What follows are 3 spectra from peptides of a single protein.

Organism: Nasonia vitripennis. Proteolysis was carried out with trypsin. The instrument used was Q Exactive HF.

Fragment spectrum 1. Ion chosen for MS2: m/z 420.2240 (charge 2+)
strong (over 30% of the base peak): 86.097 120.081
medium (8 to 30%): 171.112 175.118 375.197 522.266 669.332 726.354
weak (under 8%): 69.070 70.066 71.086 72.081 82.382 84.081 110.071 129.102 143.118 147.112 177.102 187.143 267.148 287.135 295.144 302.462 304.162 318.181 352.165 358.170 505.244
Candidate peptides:
* IGFFAER	secure
Identified fragments: y1 (175.118), y2 (304.162), y3 (375.197), y4 (522.266), y5 (669.332), y6 (726.354), b2 (171.112), b3 (318.181), y2-NH3 (287.135), y3-NH3 (358.170), y4-NH3 (505.244), a2 (143.118), FF-CO internal (267.148), FF internal (295.144), GFF internal (352.165), Imm-L/I (86.097), Imm-F (120.081)

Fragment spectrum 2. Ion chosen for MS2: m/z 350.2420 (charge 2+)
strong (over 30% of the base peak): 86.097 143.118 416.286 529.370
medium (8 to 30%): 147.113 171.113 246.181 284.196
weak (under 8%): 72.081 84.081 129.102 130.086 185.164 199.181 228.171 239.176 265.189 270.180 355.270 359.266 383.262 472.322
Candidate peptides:
* GLLGIVK	secure
Identified fragments: y1 (147.113), y2 (246.181), y3 (359.266), y4 (416.286), y5 (529.370), y5(2+) (265.189), b2 (171.113), b3 (284.196), y1-H2O (129.102), y1-NH3 (130.086), y2-H2O (228.171), a2 (143.118), GIV internal (270.180), LGIV internal (383.262), Imm-V (72.081), Imm-K-NH3 (84.081), Imm-L/I (86.097)

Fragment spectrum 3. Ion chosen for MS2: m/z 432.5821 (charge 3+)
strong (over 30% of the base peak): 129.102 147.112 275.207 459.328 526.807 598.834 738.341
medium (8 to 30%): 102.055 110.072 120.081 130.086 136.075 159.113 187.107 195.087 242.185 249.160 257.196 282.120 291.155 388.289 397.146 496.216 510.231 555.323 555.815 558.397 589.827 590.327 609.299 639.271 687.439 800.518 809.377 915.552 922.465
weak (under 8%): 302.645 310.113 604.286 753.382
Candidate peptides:
* VSGHDIEVAIKK	secure
Identified fragments: y1 (147.112), y2 (275.207), y3 (388.289), y4 (459.328), y5 (558.397), y6 (687.439), y7 (800.518), y8 (915.552), y9(2+) (526.807), y10(2+) (555.323), y11(2+) (598.834), b2 (187.107), b5 (496.216), b6 (609.299), b7 (738.341), y1-H2O (129.102), y1-NH3 (130.086), y2-H2O (257.196), y11-H2O(2+) (589.827), y11-NH3(2+) (590.327), a2 (159.113), GH internal (195.087), IK internal (242.185), SGH internal (282.120), GHD internal (310.113), SGHD internal (397.146), Imm-E (102.055), Imm-H (110.072)

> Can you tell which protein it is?
Annexin (100113651, A0A7M7GD71).

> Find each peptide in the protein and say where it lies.
VSGHDIEVAIKK (222-233), GLLGIVK (242-248), IGFFAER (254-260).

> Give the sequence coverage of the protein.
Coverage 8% (26/324 residues).